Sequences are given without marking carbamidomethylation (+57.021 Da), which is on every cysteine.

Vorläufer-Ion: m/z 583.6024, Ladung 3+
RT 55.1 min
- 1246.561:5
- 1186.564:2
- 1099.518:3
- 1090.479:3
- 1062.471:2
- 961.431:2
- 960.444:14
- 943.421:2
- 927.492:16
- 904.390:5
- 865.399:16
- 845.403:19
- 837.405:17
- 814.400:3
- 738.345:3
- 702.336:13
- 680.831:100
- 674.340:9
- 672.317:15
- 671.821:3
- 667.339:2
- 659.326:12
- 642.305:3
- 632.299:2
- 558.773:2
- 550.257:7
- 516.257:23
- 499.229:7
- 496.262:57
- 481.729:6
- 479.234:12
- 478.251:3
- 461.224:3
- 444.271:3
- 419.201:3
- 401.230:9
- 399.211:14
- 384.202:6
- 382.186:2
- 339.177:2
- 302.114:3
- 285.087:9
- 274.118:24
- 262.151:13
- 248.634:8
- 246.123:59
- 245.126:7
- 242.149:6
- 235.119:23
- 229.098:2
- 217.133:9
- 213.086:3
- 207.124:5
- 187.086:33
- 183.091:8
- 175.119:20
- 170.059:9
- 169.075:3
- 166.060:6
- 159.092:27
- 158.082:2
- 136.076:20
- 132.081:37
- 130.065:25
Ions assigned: 680.831: y10^2 | 246.123: a2 | 496.262: y4 | 159.092: imm(W) | 274.118: b2 | 235.119: PH internal | 516.257: DPFR internal | 136.076: imm(Y) | 175.119: y1 | 845.403: y6 | 865.399: PFRDWY internal | 672.317: y10-NH3^2 | 399.211: y3 | 960.444: y7 | 702.336: PFRDW internal | 262.151: y2 | 479.234: y4-NH3 | 659.326: y5 | 401.230: PFR internal | 248.634: y4^2 | 550.257: y8-NH3^2 | 245.126: y2-NH3 | 904.390: b7 | 207.124: PH-CO internal | 1246.561: y9-NH3 | 738.345: y11^2 | 213.086: DP internal | 671.821: y10-H2O^2 | 642.305: y5-NH3 | 1090.479: b8 | 419.201: FRD internal | 302.114: WD internal | 1099.518: y8-NH3 | 478.251: y4-H2O | 632.299: y9^2 | 382.186: y3-NH3 | 558.773: y8^2
Peptide candidates:
1) SWDPFRDWYPHSR - 0.99
Elemental formula: C82H105N23O21 | Calculated mass: 1747.7855 Da | Precursor mass error: -0.1 ppm | Bond coverage: 11 of 12 | Measured neutral mass: 1747.785 Da | Cleavage: one end was not made by the enzyme

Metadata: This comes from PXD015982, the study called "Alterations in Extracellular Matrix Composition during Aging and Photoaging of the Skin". Organism: Homo sapiens. The sample: material: skin, hip; extract: cellular fraction (NaCl/CHAPS). The digesting enzyme was trypsin. Instrument: LTQ Orbitrap Velos.